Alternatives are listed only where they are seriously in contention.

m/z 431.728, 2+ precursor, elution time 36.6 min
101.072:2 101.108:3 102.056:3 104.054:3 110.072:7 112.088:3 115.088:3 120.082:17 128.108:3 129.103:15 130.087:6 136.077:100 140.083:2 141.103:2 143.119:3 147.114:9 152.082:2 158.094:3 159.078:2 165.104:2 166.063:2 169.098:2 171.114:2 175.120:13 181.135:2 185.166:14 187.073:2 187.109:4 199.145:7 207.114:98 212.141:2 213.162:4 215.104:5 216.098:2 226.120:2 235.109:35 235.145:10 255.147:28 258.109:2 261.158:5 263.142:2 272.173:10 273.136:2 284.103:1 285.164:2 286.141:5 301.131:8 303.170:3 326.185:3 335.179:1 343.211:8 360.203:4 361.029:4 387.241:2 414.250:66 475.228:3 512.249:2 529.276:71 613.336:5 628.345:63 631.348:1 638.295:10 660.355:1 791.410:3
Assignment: AYVDAAPR
Estimated probability: 0.99
Could also be: nothing close
Chemical formula: C38H59N11O12 | Share of listed intensity explained: 76% | Bond coverage: 7 of 7 | Protein match: glutathione transferase (GST sigma, Q5CCJ4) | Protein positions: 194-201 | Species: Bombyx mori | Stretches of unproven order: none
Ion assignments: 175.12 [y1 +R] | 272.17 [y2 +P] | 343.21 [y3 +A] | 414.25 [y4 +A] | 529.28 [y5 +D] | 628.35 [y6 +V] | 791.41 [y7 +Y] | 235.11 [b2 +AY] | 158.09 [y1-NH3] | 255.15 [y2-NH3] | 326.19 [y3-NH3] | 512.25 [y5-NH3] | 207.11 [a2] | 141.10 [int. AP-CO] | 159.08 [int. DA-CO] | 169.10 [int. AP] | 187.07 [int. DA] | 187.11 [int. VD-CO] | 215.10 [int. VD] | 235.15 [int. YV-CO] | 258.11 [int. DAA] | 263.14 [int. YV] | 286.14 [int. VDA] | 112.09 [imm(R-NH3)] | 136.08 [imm(Y)]

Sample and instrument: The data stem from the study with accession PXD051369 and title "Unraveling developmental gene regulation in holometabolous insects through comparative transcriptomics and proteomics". Sample species: Bombyx mori. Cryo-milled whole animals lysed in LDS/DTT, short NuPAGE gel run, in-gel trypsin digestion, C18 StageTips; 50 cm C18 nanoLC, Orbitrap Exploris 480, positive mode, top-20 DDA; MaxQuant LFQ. Digest: trypsin. Recorded with HCD fragmentation (instrument: Orbitrap Exploris 480).